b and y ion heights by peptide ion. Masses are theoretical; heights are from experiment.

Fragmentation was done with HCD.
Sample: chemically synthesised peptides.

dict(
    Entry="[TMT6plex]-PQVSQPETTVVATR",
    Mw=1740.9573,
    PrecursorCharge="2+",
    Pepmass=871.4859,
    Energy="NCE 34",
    peak_mz=[175.119, 276.167, 347.204, 446.272, 455.282, 545.341, 554.350, 641.382, 646.388, 747.436, 769.441, 973.531, 1096.584, 1101.590, 1188.622, 1287.690, 1296.700],
    height=[61, 6, 14, 9, 81, 5, 62, 39, 6, 36, 100, 80, 9, 17, 55, 27, 8],
    label=["y1+", "y2+", "y3+", "y4+", "b2+", "y5+", "b3+", "b4+", "y6+", "y7+", "b5+", "y9+", "b8+", "y10+", "y11+", "y12+", "b10+"]
)

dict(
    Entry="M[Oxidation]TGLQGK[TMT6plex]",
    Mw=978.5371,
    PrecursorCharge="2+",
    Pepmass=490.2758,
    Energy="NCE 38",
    peak_mz=[249.090, 306.112, 376.276, 419.196, 433.297, 561.356, 674.440, 731.461, 832.509],
    height=[69, 18, 22, 4, 100, 66, 12, 28, 6],
    label=["b2+", "b3+", "y1+", "b4+", "y2+", "y3+", "y4+", "y5+", "y6+"]
)

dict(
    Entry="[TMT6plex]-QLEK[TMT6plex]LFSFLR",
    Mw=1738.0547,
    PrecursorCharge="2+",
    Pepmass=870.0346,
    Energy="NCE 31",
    peak_mz=[175.119, 288.203, 358.229, 435.271, 471.313, 522.303, 535.852, 570.361, 600.355, 609.387, 652.903, 669.372, 691.424, 726.437, 782.456, 782.979, 957.613, 1070.697, 1139.714, 1268.756, 1304.798, 1381.840, 1451.866, 1564.950],
    height=[100, 12, 83, 11, 36, 23, 11, 64, 43, 14, 19, 21, 24, 25, 33, 64, 16, 32, 53, 35, 21, 58, 16, 62],
    label=["y1+", "y2+", "b1+", "y3+", "b2+", "y4+", "b5++", "y7++", "b3+", "b6++", "b7++", "y5+", "y9++", "b8++", "y6+", "b9++", "b4+", "b5+", "y7+", "y8+", "b7+", "y9+", "b8+", "b9+"]
)

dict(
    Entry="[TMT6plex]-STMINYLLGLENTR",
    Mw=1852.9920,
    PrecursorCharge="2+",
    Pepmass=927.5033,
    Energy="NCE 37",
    peak_mz=[175.119, 276.167, 317.202, 390.210, 418.250, 519.252, 549.290, 632.336, 662.374, 689.358, 776.417, 802.442, 915.526, 939.481, 1052.565, 1078.589, 1165.649, 1192.632, 1222.670, 1305.716, 1335.754, 1436.757, 1464.797, 1537.804, 1578.840],
    height=[45, 12, 53, 43, 61, 13, 100, 9, 61, 46, 96, 40, 34, 86, 65, 31, 30, 70, 27, 39, 7, 30, 8, 33, 3],
    label=["y1+", "y2+", "b1+", "y3+", "b2+", "y4+", "b3+", "y5+", "b4+", "y6+", "b5+", "y7+", "y8+", "b6+", "b7+", "y9+", "b8+", "y10+", "b9+", "y11+", "b10+", "y12+", "b11+", "y13+", "b12+"]
)

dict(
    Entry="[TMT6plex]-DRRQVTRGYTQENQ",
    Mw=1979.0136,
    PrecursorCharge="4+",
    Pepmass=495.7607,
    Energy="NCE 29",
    peak_mz=[147.076, 261.119, 329.203, 345.197, 454.591, 488.274, 501.298, 530.960, 573.974, 611.989],
    height=[29, 5, 3, 32, 4, 18, 2, 72, 81, 100],
    label=["y1+", "y2+", "b3++", "b1+", "b9+++", "b10+++", "b2+", "b11+++", "b12+++", "b13+++"]
)